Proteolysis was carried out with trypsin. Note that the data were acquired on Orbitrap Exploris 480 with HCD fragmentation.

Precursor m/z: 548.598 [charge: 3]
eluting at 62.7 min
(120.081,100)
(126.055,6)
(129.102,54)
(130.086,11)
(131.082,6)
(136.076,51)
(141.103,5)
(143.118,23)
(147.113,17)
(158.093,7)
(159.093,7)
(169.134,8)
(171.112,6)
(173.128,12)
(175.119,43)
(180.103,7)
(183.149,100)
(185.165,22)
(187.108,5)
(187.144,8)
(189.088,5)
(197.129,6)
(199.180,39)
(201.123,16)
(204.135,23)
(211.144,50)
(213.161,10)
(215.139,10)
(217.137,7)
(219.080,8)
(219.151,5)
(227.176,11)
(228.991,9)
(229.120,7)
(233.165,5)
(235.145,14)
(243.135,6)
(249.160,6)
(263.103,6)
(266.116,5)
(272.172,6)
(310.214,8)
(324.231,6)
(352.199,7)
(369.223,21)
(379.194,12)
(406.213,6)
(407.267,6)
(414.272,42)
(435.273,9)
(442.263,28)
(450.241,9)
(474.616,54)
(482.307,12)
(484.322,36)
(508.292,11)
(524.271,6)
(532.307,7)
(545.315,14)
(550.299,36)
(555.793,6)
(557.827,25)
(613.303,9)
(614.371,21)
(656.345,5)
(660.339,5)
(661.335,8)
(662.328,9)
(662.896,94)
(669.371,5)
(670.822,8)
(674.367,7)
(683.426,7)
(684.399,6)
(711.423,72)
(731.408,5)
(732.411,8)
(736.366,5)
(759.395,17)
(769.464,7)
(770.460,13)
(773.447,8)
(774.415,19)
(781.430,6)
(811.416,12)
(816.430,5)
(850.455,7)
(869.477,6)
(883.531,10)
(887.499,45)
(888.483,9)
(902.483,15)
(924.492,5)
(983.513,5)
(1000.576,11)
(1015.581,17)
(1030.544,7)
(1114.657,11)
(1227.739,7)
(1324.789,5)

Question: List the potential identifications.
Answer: GVFDDGELHEWLAR [99%]

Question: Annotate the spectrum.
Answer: 120.08 = imm F; 129.10 = a2; 158.09 = y1-NH3; 159.09 = imm W; 175.12 = y1; 406.21 = y6^2+; 545.32 = y4; 555.79 = y9^2+; 613.30 = y10^2+; 656.35 = y5-H2O; 670.82 = y11^2+; 674.37 = y5; 811.42 = y6; 924.49 = y7

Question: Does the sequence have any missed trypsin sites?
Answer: Zero missed sites.

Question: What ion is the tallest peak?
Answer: The ion observed at m/z 120.081 is imm F. It represents the immonium ion of phenylalanine.

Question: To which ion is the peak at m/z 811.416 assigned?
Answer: Ion: y6. m/z: 811.416. Corresponds to the last 6 residues (HEWLAR), charge 1+.

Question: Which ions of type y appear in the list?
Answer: y1, y4, y5, y6, y7, y9, y10 and y11.